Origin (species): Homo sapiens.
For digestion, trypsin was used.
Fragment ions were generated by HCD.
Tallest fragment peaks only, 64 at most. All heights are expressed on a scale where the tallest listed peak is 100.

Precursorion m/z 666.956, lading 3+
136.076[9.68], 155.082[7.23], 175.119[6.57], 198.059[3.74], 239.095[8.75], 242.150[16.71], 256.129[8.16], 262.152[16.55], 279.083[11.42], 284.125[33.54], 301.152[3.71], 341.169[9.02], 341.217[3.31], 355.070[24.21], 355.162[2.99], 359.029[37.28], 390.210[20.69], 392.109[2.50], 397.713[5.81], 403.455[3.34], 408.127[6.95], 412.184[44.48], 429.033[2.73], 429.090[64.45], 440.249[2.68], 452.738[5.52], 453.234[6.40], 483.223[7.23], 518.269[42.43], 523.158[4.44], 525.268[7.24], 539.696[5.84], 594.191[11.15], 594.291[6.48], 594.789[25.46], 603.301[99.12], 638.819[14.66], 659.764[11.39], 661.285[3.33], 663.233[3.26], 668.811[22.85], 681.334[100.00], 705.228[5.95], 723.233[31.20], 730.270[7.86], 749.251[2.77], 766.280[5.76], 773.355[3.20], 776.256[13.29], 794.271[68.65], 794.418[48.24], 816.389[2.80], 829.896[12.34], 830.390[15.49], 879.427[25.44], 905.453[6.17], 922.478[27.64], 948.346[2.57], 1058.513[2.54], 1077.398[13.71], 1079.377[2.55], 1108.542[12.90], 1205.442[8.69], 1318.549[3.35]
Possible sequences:
1. M(+15.99)MEDAEAPGEQLYQQSR [0.70]
2. MM(+15.99)EDAEAPGEQLYQQSR [0.30]
Explained peaks, assuming the first:
175.12,y1
262.15,y2
390.21,y3
518.27,y4
681.33,y5
341.17,y5(2+)
794.42,y6
397.71,y6(2+)
922.48,y7
1108.54,y9
603.30,y10(2+)
638.82,y11(2+)
279.08,b2
408.13,b3
523.16,b4
594.19,b5
723.23,b6
794.27,b7
948.35,b9
1077.40,b10
1205.44,b11
905.45,y7-NH3
452.74,y7-H2O(2+)
594.29,y10-H2O(2+)
594.79,y10-NH3(2+)
705.23,b6-H2O
730.27,b7-CH4SO
776.26,b7-H2O
766.28,a7
661.29,p-NH3(3+)
155.08,internal PG
242.15,internal QL
284.13,internal PGE
355.16,internal EAPG
412.18,internal PGEQ
525.27,internal PGEQL
136.08,immonium Y